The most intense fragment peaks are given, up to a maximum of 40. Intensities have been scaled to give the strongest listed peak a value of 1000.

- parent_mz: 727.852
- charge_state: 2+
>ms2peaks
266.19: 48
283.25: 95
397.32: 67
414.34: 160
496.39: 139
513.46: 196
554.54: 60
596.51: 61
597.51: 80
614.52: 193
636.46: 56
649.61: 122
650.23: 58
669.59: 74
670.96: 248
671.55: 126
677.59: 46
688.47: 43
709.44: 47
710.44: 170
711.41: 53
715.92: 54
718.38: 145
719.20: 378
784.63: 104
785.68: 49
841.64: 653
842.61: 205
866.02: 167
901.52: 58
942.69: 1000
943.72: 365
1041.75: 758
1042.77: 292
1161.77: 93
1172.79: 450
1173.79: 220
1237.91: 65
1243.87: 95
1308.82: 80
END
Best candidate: NPAMVTGDDFLFK [99%]
Molecular formula: C66H99N15O20S
Theoretical neutral mass: 1453.6912 Da
Matched intensity: 86%
Neutral mass: 1453.689 Da
Order not fixed by the main ion series: F10-L11
Fragment annotation:
  266.19 b3-NH3
  283.25 b3
  397.32 b4-NH3
  414.34 b4
  496.39 b5-NH3
  513.46 b5
  554.54 y4
  596.51 b6-H2O
  597.51 b6-NH3
  614.52 b6
  669.59 y5
  670.96 y12²⁺
  671.55 b7
  719.20 precursor-H2O²⁺
  784.63 y6
  785.68 y6 isotope
  841.64 y7
  842.61 y7 isotope
  901.52 b9
  942.69 y8
  943.72 y8 isotope
  1041.75 y9
  1042.77 y9 isotope
  1161.77 b11
  1172.79 y10
  1173.79 y10 isotope
  1243.87 y11
  1308.82 b12

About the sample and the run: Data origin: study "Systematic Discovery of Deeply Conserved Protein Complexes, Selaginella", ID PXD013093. The sample was sourced from Selaginella moellendorffii. Co-fractionation mass spectrometry of a native protein extract from the spike moss Selaginella moellendorffii to discover conserved protein complexes. One extract from green tissue was separated by size exclusion chromatography and by a triple-column ion exchange series, and each fraction was analysed by LC-MS/MS. The sample: run type: fraction series; material: green tissue; extract: native protein extract, size exclusion chromatography; fraction: SEC fraction 20. Protein cleavage by trypsin. Instrument for these spectra: Orbitrap Fusion Lumos. Fragment tolerance: 0.5 m/z.